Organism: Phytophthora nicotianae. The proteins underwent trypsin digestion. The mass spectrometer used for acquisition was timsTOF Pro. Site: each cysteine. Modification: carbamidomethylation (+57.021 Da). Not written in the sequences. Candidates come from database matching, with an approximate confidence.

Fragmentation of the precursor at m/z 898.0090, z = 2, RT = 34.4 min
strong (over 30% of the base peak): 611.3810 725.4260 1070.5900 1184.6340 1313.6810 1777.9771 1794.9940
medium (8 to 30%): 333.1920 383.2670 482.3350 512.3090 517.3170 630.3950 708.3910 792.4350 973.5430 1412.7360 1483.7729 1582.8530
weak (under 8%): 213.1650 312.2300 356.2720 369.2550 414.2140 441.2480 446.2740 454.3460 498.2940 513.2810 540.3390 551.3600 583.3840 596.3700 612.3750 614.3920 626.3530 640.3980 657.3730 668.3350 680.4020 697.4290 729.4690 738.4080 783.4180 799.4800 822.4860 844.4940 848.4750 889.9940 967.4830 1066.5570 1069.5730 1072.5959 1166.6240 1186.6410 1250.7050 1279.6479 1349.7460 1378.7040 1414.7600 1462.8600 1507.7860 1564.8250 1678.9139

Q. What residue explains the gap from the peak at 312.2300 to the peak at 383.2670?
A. The residue matching the gap of 71.0370 is alanine (A), residue mass 71.0371.

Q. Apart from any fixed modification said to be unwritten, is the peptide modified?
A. No modification to report.

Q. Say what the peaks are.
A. 333.1920 y3, 446.2740 y4, 517.3170 y5, 630.3950 y6, 729.4690 y7, 844.4940 y8, 973.5430 y9, 1070.5900 y10, 1184.6340 y11, 1313.6810 y12, 1412.7360 y13, 1483.7729 y14, 1582.8530 y15, 848.4750 y16²⁺, 213.1650 b2, 312.2300 b3, 383.2670 b4, 482.3350 b5, 611.3810 b6, 725.4260 b7, 822.4860 b8, 1066.5570 b10, 1349.7460 b13, 612.3750 y6-H2O, 1166.6240 y11-H2O, 1564.8250 y15-H2O, 783.4180 y15-NH3²⁺, 1678.9139 y16-NH3, 708.3910 b7-NH3, 583.3840 a6, 697.4290 a7

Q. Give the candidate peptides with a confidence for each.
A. VIVAVENPEDVIAISAR [0.99]

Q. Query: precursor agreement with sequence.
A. Compared with the calculated m/z (898.0016), the error amounts to +8.2 ppm.

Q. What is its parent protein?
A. Small ribosomal subunit protein uS2 (AM588_10002603, A0A0W8CTG1), residues 58 to 74 (shared; other genes: 1).